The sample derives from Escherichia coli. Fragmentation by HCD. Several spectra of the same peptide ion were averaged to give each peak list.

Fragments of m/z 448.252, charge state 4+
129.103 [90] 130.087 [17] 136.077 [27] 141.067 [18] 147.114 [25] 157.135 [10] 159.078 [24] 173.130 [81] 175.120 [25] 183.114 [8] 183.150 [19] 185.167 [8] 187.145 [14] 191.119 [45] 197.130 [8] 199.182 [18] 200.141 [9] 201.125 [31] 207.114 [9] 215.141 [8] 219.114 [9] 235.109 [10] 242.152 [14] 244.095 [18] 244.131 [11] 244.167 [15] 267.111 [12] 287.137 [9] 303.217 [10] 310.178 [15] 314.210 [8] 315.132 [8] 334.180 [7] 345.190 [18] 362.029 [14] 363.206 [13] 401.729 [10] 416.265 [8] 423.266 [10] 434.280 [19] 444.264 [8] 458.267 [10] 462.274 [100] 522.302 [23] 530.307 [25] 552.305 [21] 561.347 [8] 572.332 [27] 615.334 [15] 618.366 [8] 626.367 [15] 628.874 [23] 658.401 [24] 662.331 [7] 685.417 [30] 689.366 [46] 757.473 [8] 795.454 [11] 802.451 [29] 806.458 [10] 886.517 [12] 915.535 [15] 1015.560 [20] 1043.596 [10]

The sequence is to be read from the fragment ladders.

The precursor appears at m/z 448.252 with charge 4+; its neutral mass is 1788.979 Da.

Beginning at water plus a proton (19.018), read the y ions from the C-terminus:
y1 147.114: +128.096 = K
y2 310.178: +163.064 = Y
y3 423.266: +113.088 = L/I
y4 552.305: +129.039 = E
y5 689.366: +137.061 = H
y6 802.451: +113.085 = L/I
y7 915.535: +113.084 = L/I
y? 1043.596: +128.061 = maybe Q, or A + G; order not shown
MH+ minus the last y ion: 746.39 = a gap of unknown composition

b-ion series, N-terminus onward, starting at 1.007 (a proton):
b2 200.141: +199.134 = maybe A + K; order not shown
b3 363.206: +163.065 = Y
b4 462.274: +99.068 = V
b5 561.347: +99.073 = V
b6 618.366: +57.019 = G

The complement of y 1043.596 lies 129.03 from b 618.366: E

Partial sequence: [199.134]YVVGE[128.061]LLHELYK. Mass does not tell L from I, so L stands for either.

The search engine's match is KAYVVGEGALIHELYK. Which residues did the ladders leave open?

Gap 199.134 -> KA (199.132)
Gap 128.061 -> GA (128.059)
Peptide mass: 1788.977 Da (calculated).

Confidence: 0.99
Fragment annotation: {"462.274": "b4+", "129.103": "y1-H2O+", "689.366": "y5+", "802.451": "y6+", "136.077": "Y immonium", "147.114": "y1+", "522.302": "y9++", "552.305": "y4+", "434.280": "a4+", "244.095": "internal GEG", "345.190": "y5++", "130.087": "y1-NH3+", "915.535": "y7+", "615.334": "y11++", "310.178": "y2+", "242.152": "internal GAL", "363.206": "b3+", "1043.596": "y9+", "458.267": "y7++", "401.729": "y6++", "423.266": "y3+", "200.141": "b2+", "444.264": "b4-H2O+", "183.114": "b2-NH3+", "561.347": "b5+", "315.132": "internal GEGA", "618.366": "b6+", "334.180": "internal AYV"}